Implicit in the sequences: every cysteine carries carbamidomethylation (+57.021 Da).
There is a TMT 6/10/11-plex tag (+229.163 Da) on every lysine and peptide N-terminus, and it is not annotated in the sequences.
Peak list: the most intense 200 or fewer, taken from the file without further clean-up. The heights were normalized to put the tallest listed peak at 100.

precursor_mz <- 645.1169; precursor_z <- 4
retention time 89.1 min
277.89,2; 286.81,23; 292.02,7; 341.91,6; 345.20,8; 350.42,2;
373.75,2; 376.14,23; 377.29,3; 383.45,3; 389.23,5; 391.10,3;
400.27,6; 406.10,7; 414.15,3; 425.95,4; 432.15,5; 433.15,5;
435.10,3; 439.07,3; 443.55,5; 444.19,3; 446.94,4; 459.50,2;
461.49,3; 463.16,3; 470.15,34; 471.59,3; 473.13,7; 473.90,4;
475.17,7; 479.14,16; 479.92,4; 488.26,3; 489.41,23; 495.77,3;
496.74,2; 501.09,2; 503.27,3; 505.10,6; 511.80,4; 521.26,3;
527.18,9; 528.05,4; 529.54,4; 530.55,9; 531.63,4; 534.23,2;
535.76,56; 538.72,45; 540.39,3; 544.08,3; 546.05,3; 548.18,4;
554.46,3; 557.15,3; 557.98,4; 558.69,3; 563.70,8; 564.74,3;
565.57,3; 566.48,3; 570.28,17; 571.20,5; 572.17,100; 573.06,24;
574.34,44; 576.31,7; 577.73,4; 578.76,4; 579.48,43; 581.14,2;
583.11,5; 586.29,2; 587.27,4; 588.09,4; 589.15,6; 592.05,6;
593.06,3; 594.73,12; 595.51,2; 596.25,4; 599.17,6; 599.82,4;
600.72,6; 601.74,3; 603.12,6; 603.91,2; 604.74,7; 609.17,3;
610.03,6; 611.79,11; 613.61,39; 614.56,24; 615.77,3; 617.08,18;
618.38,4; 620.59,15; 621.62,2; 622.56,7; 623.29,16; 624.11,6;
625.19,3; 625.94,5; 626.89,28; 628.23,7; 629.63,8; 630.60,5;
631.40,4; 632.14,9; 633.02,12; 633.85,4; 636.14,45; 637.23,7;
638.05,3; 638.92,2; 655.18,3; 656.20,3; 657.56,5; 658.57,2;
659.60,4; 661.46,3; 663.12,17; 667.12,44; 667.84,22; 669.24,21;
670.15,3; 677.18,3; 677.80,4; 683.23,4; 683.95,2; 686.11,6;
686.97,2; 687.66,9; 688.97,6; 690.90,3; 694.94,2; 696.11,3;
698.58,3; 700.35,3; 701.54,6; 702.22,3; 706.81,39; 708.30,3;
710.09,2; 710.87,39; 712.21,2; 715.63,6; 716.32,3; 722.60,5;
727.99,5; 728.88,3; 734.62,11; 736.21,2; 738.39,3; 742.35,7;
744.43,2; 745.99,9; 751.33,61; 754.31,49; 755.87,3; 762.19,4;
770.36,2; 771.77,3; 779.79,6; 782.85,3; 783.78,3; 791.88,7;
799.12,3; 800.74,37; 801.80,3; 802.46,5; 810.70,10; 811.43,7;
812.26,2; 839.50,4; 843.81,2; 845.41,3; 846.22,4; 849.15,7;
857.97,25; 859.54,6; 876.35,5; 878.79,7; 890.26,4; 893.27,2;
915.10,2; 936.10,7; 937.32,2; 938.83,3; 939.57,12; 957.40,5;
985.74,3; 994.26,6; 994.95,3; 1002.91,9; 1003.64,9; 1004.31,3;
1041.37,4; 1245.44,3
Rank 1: AIIQSGSALSSWAVNYQPVK, probability 0.99
Mods: only the fixed ones | Formula: C112[13C]8H191N27[15N]2O33 | Calculated monoisotopic mass: 2576.4368 Da | Precursor mass error: +0.6 ppm | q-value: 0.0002 | Residues the ladder does not order: A1-I3, Q4-L9, Y16-Q17, P18-V19
Labelled peaks: y(1) at 376.14, y(3) at 572.17, y(3)^2 at 286.81, y(6)^2 at 489.41, y(7)^2 at 538.72, y(8)^2 at 574.34, y(10)^2 at 710.87, y(11)^2 at 754.31, b(3) at 527.18, b(10)^2 at 579.48, b(11)^2 at 623.29, b(13)^2 at 751.33, b(14)^2 at 800.74, b(15)^2 at 857.97, b(17)^2 at 1003.64, b(10)-18^2 at 570.28, b(12)-18^2 at 706.81, b(16)^2 or b(8)-18 at 939.57, y(1) isotope at 377.29, b(3) isotope at 528.05, y(3) isotope at 573.06

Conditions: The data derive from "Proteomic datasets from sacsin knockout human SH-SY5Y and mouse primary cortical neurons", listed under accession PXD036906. Organism of origin: Mus musculus. The protease here was trypsin. Precursors were fragmented using CID. Fragment tolerance: 0.5 m/z.